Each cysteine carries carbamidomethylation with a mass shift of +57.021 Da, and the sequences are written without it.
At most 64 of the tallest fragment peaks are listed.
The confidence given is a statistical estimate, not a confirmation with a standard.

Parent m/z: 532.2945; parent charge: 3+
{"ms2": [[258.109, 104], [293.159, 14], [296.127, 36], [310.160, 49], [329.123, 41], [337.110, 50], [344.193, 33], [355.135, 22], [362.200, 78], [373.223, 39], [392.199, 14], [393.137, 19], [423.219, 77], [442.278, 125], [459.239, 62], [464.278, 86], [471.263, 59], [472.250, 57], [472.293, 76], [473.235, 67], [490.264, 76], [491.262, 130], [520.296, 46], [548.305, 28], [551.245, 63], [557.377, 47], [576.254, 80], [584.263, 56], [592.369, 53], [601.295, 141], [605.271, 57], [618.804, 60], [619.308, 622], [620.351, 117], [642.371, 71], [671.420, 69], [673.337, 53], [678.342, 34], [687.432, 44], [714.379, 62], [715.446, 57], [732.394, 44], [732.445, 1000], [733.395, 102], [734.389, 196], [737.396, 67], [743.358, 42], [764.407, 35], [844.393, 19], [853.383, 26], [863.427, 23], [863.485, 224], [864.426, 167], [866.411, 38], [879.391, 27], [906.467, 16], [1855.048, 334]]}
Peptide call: KPFVFLMIEQNTK
Confidence: 99%
Close rivals: none found
Precursor error: +1.7 ppm
Taxon: Homo sapiens
Observed mass: 1593.862 Da
Residues the ladder does not order: K1-F3, F5-L6, N11-K13
Assignments:
362.200	y3 +NTK
490.264	y4 +Q
619.308	y5 +E
310.160	y5^2+
732.394	y6 +I
863.427	y7 +M
373.223	b3 +KPF
472.293	b4 +V
732.445	b6 +FL
863.485	b7 +M
344.193	y3-18
472.250	y4-18
473.235	y4-17
601.295	y5-18
714.379	y6-18
423.219	y7-18^2+
258.109	EQ internal
392.199	FLM internal

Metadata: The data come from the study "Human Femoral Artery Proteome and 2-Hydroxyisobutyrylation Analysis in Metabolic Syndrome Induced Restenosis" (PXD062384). Sampled organism(s): Homo sapiens. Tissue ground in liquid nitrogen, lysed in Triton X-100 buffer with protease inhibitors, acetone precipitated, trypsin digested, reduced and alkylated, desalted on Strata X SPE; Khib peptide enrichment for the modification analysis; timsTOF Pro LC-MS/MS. Digestion was done with trypsin. Measurements were performed with timsTOF Pro as the instrument. Fragment peaks have been charge-reduced to 1+ wherever their charge could be determined.